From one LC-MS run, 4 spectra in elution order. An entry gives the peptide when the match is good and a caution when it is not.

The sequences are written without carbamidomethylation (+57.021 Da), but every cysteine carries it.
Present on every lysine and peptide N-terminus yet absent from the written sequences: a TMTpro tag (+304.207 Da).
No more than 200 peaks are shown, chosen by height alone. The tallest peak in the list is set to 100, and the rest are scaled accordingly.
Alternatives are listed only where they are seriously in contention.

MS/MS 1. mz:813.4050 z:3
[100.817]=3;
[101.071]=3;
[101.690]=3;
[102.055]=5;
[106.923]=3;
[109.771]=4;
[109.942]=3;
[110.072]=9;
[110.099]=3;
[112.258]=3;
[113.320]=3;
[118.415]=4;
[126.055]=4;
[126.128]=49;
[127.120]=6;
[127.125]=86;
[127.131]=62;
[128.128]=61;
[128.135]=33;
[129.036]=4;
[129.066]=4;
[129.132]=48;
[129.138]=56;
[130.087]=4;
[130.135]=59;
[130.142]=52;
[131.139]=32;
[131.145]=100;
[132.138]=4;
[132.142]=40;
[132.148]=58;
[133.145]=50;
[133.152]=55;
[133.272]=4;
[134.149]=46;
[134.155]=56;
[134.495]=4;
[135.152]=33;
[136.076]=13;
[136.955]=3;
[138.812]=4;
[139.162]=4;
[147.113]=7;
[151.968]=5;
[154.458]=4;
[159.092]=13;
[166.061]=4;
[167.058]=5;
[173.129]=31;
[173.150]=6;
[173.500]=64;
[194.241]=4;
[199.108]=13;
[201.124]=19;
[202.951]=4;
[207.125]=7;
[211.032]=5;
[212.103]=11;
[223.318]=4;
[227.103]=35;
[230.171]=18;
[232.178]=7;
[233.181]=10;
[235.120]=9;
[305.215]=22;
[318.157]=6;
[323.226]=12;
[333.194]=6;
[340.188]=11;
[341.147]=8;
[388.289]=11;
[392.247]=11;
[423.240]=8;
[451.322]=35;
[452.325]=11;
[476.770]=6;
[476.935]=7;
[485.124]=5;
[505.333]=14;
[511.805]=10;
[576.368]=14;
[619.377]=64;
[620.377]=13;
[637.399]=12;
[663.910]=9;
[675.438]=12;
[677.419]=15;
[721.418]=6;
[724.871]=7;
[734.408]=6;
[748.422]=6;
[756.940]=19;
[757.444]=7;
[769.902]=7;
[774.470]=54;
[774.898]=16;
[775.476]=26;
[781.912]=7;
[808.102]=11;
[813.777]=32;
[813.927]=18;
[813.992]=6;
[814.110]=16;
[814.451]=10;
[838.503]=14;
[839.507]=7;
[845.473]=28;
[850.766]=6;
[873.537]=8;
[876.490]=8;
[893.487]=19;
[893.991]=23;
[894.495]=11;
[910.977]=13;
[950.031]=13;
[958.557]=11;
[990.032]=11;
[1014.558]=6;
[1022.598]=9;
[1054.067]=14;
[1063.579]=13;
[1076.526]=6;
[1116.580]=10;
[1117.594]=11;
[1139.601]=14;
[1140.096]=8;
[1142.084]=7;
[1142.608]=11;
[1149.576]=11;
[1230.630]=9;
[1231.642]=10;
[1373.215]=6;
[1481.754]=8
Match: not identified
Neutral mass: 2437.193 Da

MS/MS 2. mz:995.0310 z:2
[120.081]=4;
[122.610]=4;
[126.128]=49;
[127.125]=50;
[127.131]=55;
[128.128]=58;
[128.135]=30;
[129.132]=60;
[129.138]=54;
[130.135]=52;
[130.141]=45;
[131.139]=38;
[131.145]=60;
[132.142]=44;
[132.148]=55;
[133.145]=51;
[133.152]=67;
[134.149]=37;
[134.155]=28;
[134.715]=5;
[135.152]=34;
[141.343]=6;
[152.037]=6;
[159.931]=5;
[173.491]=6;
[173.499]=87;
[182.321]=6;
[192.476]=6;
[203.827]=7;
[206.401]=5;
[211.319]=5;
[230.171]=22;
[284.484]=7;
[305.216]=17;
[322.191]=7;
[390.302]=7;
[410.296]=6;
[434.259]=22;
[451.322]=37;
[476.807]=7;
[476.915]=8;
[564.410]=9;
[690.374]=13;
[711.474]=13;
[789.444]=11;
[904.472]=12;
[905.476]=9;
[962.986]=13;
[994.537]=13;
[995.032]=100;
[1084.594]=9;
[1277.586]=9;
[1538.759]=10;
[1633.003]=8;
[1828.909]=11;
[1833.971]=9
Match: unidentified
Neutral mass: 1988.047 Da
Some peaks fit a peptide that may have been co-isolated: EGAGAVDEEDFIK, 2+, precursor 994.53. Ions: y1+ 451.322, b5+ 690.374, y3+ 711.474, b6+ 789.444, b7+ 904.472, b10+ 1277.586

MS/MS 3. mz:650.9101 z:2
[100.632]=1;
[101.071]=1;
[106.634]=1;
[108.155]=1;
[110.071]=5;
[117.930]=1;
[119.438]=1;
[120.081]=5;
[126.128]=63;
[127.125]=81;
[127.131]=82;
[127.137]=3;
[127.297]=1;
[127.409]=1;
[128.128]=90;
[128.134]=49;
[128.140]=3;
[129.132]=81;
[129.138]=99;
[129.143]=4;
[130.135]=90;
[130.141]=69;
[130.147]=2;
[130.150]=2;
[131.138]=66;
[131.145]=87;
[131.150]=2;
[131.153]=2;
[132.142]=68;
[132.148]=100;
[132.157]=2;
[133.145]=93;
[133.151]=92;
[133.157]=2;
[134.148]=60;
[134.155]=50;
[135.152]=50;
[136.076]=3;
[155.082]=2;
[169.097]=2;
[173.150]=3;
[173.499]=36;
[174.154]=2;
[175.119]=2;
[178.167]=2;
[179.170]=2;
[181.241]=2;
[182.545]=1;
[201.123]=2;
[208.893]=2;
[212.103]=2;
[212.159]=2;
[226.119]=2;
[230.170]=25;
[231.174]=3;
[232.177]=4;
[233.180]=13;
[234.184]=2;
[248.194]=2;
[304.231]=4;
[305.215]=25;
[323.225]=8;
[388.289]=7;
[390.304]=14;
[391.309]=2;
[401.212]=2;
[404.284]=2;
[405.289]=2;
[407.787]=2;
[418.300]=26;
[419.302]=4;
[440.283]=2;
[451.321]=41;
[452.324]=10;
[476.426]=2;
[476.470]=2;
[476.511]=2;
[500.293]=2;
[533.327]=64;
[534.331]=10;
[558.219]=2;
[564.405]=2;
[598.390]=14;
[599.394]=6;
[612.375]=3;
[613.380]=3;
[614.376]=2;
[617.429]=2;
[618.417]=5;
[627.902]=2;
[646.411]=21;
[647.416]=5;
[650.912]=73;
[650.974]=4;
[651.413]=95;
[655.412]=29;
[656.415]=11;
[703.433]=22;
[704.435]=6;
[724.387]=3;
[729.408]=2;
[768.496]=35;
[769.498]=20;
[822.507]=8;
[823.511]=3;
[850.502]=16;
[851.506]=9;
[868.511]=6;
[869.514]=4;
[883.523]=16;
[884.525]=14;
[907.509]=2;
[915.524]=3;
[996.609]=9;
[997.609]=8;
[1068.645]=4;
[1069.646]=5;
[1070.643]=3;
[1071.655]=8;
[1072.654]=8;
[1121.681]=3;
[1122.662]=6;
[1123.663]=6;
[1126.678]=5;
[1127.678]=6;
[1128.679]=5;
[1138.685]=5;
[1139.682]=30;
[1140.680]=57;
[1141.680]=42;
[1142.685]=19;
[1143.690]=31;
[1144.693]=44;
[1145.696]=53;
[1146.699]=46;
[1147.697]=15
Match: no peptide assigned
Neutral mass: 1299.806 Da

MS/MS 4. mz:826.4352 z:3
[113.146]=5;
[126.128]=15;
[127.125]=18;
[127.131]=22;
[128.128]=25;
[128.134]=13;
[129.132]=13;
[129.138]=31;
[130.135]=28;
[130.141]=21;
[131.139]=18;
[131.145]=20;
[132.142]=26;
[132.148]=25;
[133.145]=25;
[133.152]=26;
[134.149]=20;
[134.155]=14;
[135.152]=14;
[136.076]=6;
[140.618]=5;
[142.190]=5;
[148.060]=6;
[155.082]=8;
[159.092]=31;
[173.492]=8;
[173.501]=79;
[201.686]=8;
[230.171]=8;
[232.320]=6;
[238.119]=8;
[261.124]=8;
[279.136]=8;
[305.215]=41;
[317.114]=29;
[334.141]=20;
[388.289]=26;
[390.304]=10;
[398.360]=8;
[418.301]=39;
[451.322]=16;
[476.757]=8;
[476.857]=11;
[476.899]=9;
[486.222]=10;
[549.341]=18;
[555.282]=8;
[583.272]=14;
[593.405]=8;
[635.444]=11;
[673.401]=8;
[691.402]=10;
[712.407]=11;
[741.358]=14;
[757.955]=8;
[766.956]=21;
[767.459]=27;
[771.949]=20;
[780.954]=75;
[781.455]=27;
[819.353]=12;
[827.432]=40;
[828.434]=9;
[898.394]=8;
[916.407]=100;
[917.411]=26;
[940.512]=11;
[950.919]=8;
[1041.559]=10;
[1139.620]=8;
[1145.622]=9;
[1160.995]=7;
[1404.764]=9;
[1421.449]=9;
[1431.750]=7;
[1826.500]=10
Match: no peptide assigned
Neutral mass: 2476.284 Da
Some peaks fit a peptide that may have been co-isolated: IMYDLTSKPPGTTEWE, 3+, precursor 826.10. Ions: y1+ 148.060, y2+ 334.141, b2+ 549.341, b3+ 712.407, y7+ 819.353, b4+ 827.432, y8+ 916.407, b5+ 940.512, b6+ 1041.559

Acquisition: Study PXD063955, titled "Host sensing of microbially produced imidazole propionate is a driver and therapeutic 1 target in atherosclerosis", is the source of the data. The specimen is from Mus musculus. Enzyme: trypsin. Spectra were acquired by HCD fragmentation; the instrument was Orbitrap Fusion.